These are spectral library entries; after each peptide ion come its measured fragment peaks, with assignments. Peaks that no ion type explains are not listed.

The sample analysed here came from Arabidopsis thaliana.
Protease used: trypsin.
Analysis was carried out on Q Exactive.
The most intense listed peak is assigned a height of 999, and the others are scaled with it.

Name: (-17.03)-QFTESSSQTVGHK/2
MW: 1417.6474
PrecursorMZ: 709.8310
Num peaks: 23
102.055 414 E immonium
110.072 588 H immonium
129.103 653 y1-H2O
130.087 553 y1-NH3
147.113 728 y1
195.088 545 int. GH
203.103 342 int. TE-CO
213.086 233 int. TE-H2O
231.096 258 int. TE
231.115 263 a2
259.108 441 b2
284.172 341 y2
300.118 235 int. TES-H2O
318.130 132 int. TES
341.193 978 y3
342.146 474 b3-H2O
360.156 641 b3
440.261 190 y4
471.185 675 b4-H2O
541.307 328 y5
756.401 694 y7
843.435 943 y8
930.469 999 y9
Certainty: secure